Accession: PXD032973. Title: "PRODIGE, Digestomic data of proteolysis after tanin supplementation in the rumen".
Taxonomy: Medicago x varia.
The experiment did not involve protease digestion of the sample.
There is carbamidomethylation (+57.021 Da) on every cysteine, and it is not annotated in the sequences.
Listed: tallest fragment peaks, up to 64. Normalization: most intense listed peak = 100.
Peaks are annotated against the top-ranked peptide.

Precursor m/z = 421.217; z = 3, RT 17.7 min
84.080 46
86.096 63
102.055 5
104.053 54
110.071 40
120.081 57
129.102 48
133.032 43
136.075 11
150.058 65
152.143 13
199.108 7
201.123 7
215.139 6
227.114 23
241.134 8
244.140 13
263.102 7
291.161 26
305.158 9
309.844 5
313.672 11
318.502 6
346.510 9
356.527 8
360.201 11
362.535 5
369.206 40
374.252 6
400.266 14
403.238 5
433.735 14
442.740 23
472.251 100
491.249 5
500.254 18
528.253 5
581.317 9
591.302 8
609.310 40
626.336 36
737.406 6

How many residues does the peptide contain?
Number of residues: 10.

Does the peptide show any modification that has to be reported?
Modifications to report: none.

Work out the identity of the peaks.
y1 at 150.058, b2 at 244.140, b4 at 472.251, b5 at 609.310, b5²⁺ at 305.158, b6 at 737.406, b6²⁺ at 369.206, b7²⁺ at 442.740, b8²⁺ at 500.254, b2-NH3 at 227.114, b5-H2O at 591.302, b6-H2O²⁺ at 360.201, b7-H2O²⁺ at 433.735, b8-H2O²⁺ at 491.249, a5 at 581.317, int FD at 263.102, int DHKF at 528.253, K-NH3 immonium at 84.080, L/I immonium at 86.096, M immonium at 104.053, H immonium at 110.071, F immonium at 120.081

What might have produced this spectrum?
  SRIDHKFDLM, 99%